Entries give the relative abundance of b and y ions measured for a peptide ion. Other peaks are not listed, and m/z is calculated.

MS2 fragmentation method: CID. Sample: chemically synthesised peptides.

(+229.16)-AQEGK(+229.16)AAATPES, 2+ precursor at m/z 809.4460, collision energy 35
1317.685|10 y11
1286.747|110 b9
1189.626|20 y10
1185.699|90 b8
1114.662|30 b7
1060.584|90 y9
1043.625|30 b6
1003.562|20 y8
972.588|30 b5
756.925|460 b11++
692.403|20 b10++
659.346|30 y11++
643.877|999 b9++
615.330|10 b4
593.353|450 b8++
558.308|170 b3
557.835|180 b7++
530.795|20 y9++
522.316|120 b6++
433.193|30 y4
429.266|20 b2
332.145|60 y3
301.207|20 b1

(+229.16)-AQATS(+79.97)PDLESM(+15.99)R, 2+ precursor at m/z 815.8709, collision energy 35
1456.623|40 b11
1222.555|180 b9
1202.476|40 y10
1131.439|30 y9
1093.513|120 b8
1030.391|40 y8
980.429|440 b7
865.402|90 b6
863.393|999 y7
768.349|220 b5
665.771|60 y11++
651.313|599 y5
601.351|140 b4
566.223|20 y9++
538.229|110 y4
515.699|20 y8++
500.303|110 b3
429.266|100 b2
409.186|130 y3
322.154|10 y2
301.207|50 b1

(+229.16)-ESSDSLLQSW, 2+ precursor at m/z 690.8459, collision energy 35
1176.595|164 b9
1089.562|999 b8
961.504|708 b7
848.420|454 b6
735.336|73 b5
733.388|18 y6
648.304|73 b4
646.356|55 y5
533.277|236 b3
446.245|18 b2
420.188|254 y3
359.213|18 b1
292.129|454 y2
205.097|55 y1

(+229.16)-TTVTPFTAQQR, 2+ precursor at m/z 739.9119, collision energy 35
1304.705|170 b10
1176.646|160 b9
1148.606|490 y10
1048.588|310 b8
1047.558|370 y9
977.551|200 b7
948.490|839 y8
876.503|190 b6
847.442|999 y7
750.389|20 y6
729.434|10 b5
632.382|899 b4
603.321|80 y5
531.334|450 b3
524.283|30 y9++
502.273|90 y4
432.266|320 b2
431.236|40 y3
331.218|200 b1
303.178|100 y2

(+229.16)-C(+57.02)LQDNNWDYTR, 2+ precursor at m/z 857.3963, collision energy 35
1539.674|82 b10
1438.626|47 b9
1324.592|141 y10
1275.562|623 b8
1211.508|106 y9
1160.536|71 b7
1083.449|118 y8
974.456|129 b6
968.422|811 y7
860.413|35 b5
746.370|999 b4
740.336|71 y5
631.344|153 b3
554.257|47 y4
503.285|82 b2
439.230|482 y3
390.201|165 b1

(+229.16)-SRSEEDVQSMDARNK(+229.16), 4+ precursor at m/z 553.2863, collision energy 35
869.417|10 y13++
761.380|10 y11++
747.341|529 b11++
696.859|20 y10++
689.378|10 b4
639.345|120 y9++
624.307|30 b9++
612.290|10 b14+++
589.811|20 y8++
580.791|30 b8++
574.276|10 b13+++
560.335|20 b3
525.782|20 y7++
516.762|20 b7++
490.319|40 y2
473.303|10 b2
467.227|160 b6++
409.714|20 b5++
376.276|20 y1
359.232|999 y4++
350.857|20 y7+++

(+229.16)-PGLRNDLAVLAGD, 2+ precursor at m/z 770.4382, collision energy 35
1278.773|50 b10
1165.689|190 b9
1066.621|100 b8
1043.548|10 y10
995.584|40 b7
882.500|140 b6
703.919|400 b12++
675.409|889 b11++
658.377|30 y7
653.430|40 b4
639.890|999 b10++
583.348|549 b9++
545.293|20 y6
533.814|310 b8++
498.295|70 b7++
497.328|20 b3
474.256|10 y5
441.753|160 b6++
384.244|20 b2
375.187|20 y4
327.223|10 b1

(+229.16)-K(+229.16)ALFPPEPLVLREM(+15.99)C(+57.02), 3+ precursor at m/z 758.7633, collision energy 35
1503.733|26 y12
1356.665|179 y11
1259.612|179 y10
1241.766|77 b7
1162.559|26 y9
1033.517|307 y8
918.618|819 b4
832.531|26 b11++
823.380|51 y6
775.989|51 b10++
771.549|179 b3
726.455|102 b9++
724.312|77 y5
678.836|999 y11++
669.913|77 b8++
658.465|51 b2
630.310|51 y10++
621.387|461 b7++
611.228|26 y4
587.428|51 b1
517.262|77 y8++
508.339|179 b5++
459.812|538 b4++
386.278|435 b3++
329.736|128 b2++
294.218|51 b1++

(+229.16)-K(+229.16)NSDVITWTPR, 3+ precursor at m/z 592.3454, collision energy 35
1188.601|20 y10
1115.682|10 b6
1074.558|20 y9
1002.598|20 b5
987.526|30 y8
903.530|20 b4
872.499|330 y7
800.959|90 b10++
788.503|70 b3
773.430|200 y6
752.432|100 b9++
701.471|50 b2
660.346|150 y5
608.869|180 b7++
559.299|190 y4
558.345|290 b6++
537.783|30 y9++
501.803|280 b5++
452.269|999 b4++
394.755|40 b3++
373.219|20 y3
351.239|40 b2++
294.218|30 b1++
280.153|30 y4++
272.172|40 y2
175.119|10 y1

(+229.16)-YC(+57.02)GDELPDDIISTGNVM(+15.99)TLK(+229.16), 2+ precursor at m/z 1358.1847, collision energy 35
1991.057|70 y16
1978.927|50 b16
1879.858|40 b15
1862.014|50 y15
1765.815|20 b14
1748.930|270 y14
1708.794|50 b13
1651.877|30 y13
1607.746|60 b12
1536.850|200 y12
1520.714|350 b11
1421.823|270 y11
1407.630|190 b10
1308.740|220 y10
1294.546|999 b9
1195.655|320 y9
1179.519|669 b8
1162.072|10 y19++
1108.623|100 y8
1082.056|20 y18++
1064.492|40 b7
1053.546|20 y17++
1007.576|100 y7
967.439|829 b6
950.554|40 y6
874.969|10 y14++
854.355|659 b5
836.511|30 y5
826.442|100 y13++
768.929|10 y12++
737.443|50 y4
725.313|829 b4
654.873|20 y10++
610.286|40 b3
590.407|110 y3
553.264|50 b2
489.360|80 y2
393.234|30 b1

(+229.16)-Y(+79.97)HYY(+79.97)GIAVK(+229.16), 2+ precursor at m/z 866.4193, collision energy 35
1356.563|789 b8
1259.639|440 y8
1257.494|450 b7
1186.457|490 b6
1122.580|290 y7
1073.373|130 b5
1016.352|240 b4
959.516|240 y6
773.322|290 b3
716.487|340 y5
678.785|20 b8++
659.465|110 y4
630.323|100 y8++
629.251|30 b7++
610.259|280 b2
593.732|20 b6++
546.381|649 y3
537.190|50 b5++
508.680|20 b4++
475.344|380 y2
473.200|440 b1
376.276|999 y1
330.236|30 y4++

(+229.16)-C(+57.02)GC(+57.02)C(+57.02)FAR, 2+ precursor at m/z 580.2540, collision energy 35
985.389|999 b6
914.352|959 b5
770.307|859 y6
767.284|959 b4
713.286|130 y5
607.253|390 b3
553.255|380 y4
447.222|300 b2
393.224|110 y3
390.201|340 b1
385.657|10 y6++
357.147|20 y5++
246.156|60 y2
175.119|310 y1

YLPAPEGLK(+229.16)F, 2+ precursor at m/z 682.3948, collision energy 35
1087.635|50 y8
990.582|10 y7
919.545|150 y6
841.445|10 b8
693.450|20 y4
671.340|10 b6
636.428|10 y3
600.863|120 y9++
599.855|230 b9++
544.321|999 y8++
542.297|40 b5
523.344|30 y2
460.276|160 y6++
445.245|30 b4
277.155|20 b2